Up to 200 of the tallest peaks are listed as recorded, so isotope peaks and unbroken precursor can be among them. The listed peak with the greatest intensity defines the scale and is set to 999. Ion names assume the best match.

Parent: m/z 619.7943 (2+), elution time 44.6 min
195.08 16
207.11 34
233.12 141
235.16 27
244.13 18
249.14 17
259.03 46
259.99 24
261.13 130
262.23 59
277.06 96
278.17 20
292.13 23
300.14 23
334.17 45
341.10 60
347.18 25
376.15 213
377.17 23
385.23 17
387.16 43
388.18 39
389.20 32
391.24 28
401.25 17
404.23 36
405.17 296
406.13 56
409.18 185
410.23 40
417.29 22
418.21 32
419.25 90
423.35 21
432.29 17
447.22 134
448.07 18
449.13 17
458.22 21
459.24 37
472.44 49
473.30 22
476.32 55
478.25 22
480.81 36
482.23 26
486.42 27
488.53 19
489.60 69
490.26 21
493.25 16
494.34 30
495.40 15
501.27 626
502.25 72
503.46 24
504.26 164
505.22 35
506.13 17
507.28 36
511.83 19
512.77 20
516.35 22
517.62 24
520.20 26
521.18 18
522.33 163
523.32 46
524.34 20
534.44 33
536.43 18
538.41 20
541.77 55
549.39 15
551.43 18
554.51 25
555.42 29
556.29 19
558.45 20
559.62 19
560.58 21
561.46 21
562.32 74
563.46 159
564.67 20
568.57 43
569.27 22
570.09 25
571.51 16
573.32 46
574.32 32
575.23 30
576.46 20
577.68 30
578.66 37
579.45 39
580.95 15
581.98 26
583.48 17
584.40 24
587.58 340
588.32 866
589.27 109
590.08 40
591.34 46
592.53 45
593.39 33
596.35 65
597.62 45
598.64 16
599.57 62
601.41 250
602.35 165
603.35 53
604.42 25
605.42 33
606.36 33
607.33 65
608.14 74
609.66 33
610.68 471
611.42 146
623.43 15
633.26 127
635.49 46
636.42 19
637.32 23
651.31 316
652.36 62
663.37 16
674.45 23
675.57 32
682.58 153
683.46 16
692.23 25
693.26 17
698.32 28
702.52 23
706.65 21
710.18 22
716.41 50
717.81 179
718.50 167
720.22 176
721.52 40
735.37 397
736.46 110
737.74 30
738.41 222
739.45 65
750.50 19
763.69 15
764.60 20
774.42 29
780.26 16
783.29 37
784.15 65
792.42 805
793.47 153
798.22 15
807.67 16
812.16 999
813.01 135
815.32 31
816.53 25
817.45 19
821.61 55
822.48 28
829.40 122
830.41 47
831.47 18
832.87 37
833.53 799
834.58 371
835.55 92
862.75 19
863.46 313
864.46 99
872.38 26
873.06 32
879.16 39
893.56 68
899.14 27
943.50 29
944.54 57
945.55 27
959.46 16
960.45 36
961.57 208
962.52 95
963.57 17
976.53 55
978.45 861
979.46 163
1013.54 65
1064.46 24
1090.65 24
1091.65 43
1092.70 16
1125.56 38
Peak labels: [(347.18, "y3+ +GDR"), (404.23, "y4+ +G"), (501.27, "y5+ +P"), (588.32, "y6+ +S"), (735.37, "y7+ +F"), (792.42, "y8+ +G"), (863.46, "y9+ +A"), (978.45, "y10+ +D"), (1125.56, "y11+ +F"), (563.46, "y11++"), (261.13, "b2+ +IF"), (376.15, "b3+ +D"), (447.22, "b4+ +A"), (504.26, "b5+ +G"), (651.31, "b6+ +F"), (738.41, "b7+ +S"), (1064.46, "b11+"), (774.42, "y8-H2O+"), (960.45, "y10-H2O+"), (633.26, "b6-H2O+"), (233.12, "a2+"), (419.25, "a4+"), (476.32, "a5+"), (610.68, "precursor-H2O++"), (377.17, "b3+ 13C"), (448.07, "b4+ 13C"), (502.25, "y5+ 13C"), (505.22, "b5+ 13C"), (589.27, "y6+ 13C"), (652.36, "b6+ 13C"), (736.46, "y7+ 13C"), (739.45, "b7+ 13C"), (793.47, "y8+ 13C"), (864.46, "y9+ 13C"), (979.46, "y10+ 13C")]
Assignment: IFDAGFSPGGDR (confident, 99%)
Modified residues: none
Explained intensity: 43%
Neutral mass: 1237.574 Da

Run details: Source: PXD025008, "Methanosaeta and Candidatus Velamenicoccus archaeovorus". Sample conditions: run type: fraction series; organism: Methanosaeta and Candidatus Velamenicoccus archaeovorus (enrichment culture); material: cells; medium: methanogenic medium with limonene as carbon source; extract: 10 000 S pellet (10kS cells); fraction: gel slice 01. Peptides were produced with trypsin as the protease. MS instrument: LTQ Orbitrap Velos | fragmentation: CID. The fragment scans are low resolution (about ±0.5 m/z).